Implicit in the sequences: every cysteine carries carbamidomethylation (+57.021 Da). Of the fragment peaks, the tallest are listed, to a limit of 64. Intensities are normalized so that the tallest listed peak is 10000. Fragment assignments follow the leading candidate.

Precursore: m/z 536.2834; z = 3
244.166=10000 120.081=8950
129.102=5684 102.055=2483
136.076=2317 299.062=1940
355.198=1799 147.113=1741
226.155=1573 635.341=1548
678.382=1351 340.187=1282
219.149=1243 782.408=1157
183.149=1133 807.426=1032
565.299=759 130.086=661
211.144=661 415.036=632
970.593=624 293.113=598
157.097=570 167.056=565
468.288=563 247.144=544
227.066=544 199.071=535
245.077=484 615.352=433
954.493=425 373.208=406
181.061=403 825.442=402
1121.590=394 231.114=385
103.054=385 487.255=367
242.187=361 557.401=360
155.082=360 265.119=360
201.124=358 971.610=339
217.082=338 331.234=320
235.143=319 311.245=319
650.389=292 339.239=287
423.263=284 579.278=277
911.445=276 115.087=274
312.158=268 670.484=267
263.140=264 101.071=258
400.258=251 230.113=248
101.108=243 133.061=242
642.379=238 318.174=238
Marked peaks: 101.108 imm. K, 102.055 a1, 120.081 imm. F, 129.102 y1-H2O, 130.086 y1-NH3, 136.076 imm. Y, 147.113 y1, 183.149 internal PL-CO, 211.144 internal PL, 217.082 a2, 219.149 internal FV-CO, 226.155 y2-H2O, 227.066 b2-H2O, 235.143 internal VY-CO, 242.187 internal IK, 244.166 y2, 245.077 b2, 247.144 internal FV, 263.140 internal VY, 265.119 internal YE-CO, 293.113 internal YE, 318.174 y5++, 339.239 internal IKP, 340.187 b6-NH3++, 355.198 y3-H2O, 373.208 y3, 487.255 internal PLEF, 565.299 b5-H2O, 635.341 y5, 678.382 b6-H2O, 782.408 y6, 807.426 b7-H2O, 825.442 b7, 911.445 y7, 954.493 b8-H2O, 1121.590 y9
Peptide matches:
1. EDIKPLEFVYEPK | firm
PTMs: none
Formula: C76H115N15O23
Explained intensity: 81%
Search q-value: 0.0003
Measured neutral mass: 1605.828 Da
Order not shown by the fragments: E1-D2, I3-K4, P5-L6, V9-Y10

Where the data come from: For digestion, trypsin was used. Setup: Q Exactive HF, HCD.